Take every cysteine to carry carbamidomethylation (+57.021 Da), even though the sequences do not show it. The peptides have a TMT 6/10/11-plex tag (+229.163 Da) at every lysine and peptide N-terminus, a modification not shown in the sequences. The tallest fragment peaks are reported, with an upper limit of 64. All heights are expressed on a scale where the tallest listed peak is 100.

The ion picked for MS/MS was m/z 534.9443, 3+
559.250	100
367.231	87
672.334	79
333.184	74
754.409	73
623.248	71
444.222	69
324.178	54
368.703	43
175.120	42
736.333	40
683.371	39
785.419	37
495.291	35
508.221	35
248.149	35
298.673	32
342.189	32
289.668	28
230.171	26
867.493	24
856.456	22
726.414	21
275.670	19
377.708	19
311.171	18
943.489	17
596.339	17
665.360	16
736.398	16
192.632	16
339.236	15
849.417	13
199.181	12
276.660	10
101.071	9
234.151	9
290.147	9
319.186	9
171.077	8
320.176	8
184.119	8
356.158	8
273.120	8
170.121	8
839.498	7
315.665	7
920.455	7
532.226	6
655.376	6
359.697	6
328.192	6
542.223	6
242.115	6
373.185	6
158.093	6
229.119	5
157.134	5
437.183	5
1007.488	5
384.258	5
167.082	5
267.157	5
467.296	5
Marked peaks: 175.12 (y1 +R); 290.15 (y2 +D); 437.18 (y3 +M(ox)); 508.22 (y4 +A); 623.25 (y5 +D); 736.33 (y6 +I); 849.42 (y7 +L); 920.46 (y8 +A); 1007.49 (y9 +S); 367.23 (b1 +H); 184.12 (b1++); 495.29 (b2 +Q); 248.15 (b2++); 596.34 (b3 +T); 298.67 (b3++); 683.37 (b4 +S); 342.19 (b4++); 754.41 (b5 +A); 377.71 (b5++); 867.49 (b6 +L); 158.09 (y1-NH3); 273.12 (y2-NH3); 373.19 (y3-CH4SO); 444.22 (y4-CH4SO); 559.25 (y5-CH4SO); 672.33 (y6-CH4SO); 785.42 (y7-CH4SO); 856.46 (y8-CH4SO); 943.49 (y9-CH4SO); 289.67 (b3-H2O++); 665.36 (b4-H2O); 333.18 (b4-H2O++); 736.40 (b5-H2O); 368.70 (b5-H2O++); 339.24 (a1); 467.30 (a2); 655.38 (a4); 726.41 (a5); 839.50 (a6); 229.12 (ID internal); 101.07 (imm Q); 230.17 (cleaved tag)
Top hit: HQTSALIDAM(ox)DR, probability 0.99
Modified residues: oxidation on M10
Molecular formula: C63[13C]4H112N19[15N]O23S
Calculated monoisotopic mass: 1601.8034 Da
Mass error: +4.8 ppm
Bond coverage: 11 of 11
From protein: UvrABC system protein C (uvrC, Q24WC0)
Location: 495-506

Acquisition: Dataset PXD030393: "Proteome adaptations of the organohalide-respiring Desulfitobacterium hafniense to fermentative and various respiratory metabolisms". The origin of the sample is Desulfitobacterium hafniense DCB-2. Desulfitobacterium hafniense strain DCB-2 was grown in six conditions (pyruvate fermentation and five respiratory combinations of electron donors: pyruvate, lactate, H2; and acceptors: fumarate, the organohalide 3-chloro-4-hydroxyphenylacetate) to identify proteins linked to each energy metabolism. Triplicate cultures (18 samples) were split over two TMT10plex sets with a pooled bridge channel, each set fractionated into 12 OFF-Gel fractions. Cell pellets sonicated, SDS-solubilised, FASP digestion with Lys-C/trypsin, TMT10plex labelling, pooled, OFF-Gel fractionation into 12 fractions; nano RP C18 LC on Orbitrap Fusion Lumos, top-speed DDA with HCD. Sample conditions: strain: DCB-2; material: cells; extract: OFF-Gel peptide fraction; fraction: 04. Digested with trypsin. Tandem mass spectra were obtained on Orbitrap Fusion Lumos by means of HCD fragmentation.